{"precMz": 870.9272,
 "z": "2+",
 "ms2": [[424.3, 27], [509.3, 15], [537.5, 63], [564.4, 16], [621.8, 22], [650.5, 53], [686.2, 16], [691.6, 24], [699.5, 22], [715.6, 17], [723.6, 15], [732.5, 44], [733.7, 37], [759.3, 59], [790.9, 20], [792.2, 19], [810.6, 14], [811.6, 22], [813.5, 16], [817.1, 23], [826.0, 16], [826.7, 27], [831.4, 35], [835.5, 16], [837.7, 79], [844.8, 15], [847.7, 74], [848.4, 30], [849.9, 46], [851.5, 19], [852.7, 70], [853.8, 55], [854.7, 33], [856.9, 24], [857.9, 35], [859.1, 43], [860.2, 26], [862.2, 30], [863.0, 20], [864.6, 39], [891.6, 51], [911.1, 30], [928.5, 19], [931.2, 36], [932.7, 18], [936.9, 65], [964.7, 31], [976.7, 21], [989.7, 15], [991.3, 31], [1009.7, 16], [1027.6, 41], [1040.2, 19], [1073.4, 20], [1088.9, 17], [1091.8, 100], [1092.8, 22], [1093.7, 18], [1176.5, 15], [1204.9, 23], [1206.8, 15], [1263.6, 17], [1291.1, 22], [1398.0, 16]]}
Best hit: [Gln->pyro-Glu]-QLAQLLDEDPALM[Oxidation]ER - near certain, 99%
Modified residues: cyclisation to pyroglutamate on the N-terminus and oxidation on M13
Chemical formula: C74H121N19O27S
Precursor mass error: -0.1 ppm
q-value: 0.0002
Protein match: Uncharacterized protein DL1A-1 (DL1A-1, D8SVZ5)
Residues whose order the peaks leave open: Q1-L2, P10-A11, L12-R15
Assignments:
y4 564.4
y6 +PA 732.5
y7 +D 847.7
y8 +E 976.7
y12^2+ 723.6
y13^2+ +A 759.3
b4 424.3
b5 +L 537.5
b6 +L 650.5
b9 +DED 1009.7
p-H2O^2+ 862.2

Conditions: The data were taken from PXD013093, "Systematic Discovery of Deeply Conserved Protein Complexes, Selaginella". Sample source (organism): Selaginella moellendorffii. Experimental condition: run type: fraction series; material: green tissue; extract: native protein extract, size exclusion chromatography; fraction: SEC fraction 03. Digest: trypsin. Spectra from Orbitrap Fusion Lumos. Fragment tolerance: 0.5 m/z.